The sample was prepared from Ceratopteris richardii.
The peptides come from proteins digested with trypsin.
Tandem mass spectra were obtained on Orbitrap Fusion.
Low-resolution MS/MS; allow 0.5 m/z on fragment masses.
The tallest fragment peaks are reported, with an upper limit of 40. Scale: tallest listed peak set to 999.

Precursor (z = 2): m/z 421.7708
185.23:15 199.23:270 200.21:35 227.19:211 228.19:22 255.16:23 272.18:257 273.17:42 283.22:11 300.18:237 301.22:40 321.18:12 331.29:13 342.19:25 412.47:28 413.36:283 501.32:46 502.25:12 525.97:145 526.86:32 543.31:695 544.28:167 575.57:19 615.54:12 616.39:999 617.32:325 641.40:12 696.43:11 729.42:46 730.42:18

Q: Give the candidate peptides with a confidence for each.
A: LIDGLLAK, probability 0.99

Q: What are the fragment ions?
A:
616.39 → y6
617.32 → y6 iso1
199.23 → a2
227.19 → b2
729.42 → y7
501.32 → y5
342.19 → b3
730.42 → y7 iso1
502.25 → y5 iso1
696.43 → b7

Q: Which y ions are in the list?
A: y5, y6 and y7.

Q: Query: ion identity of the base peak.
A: The ion y6 gives the peak at m/z 616.39; it corresponds to the last 6 residues (DGLLAK), charge 1+.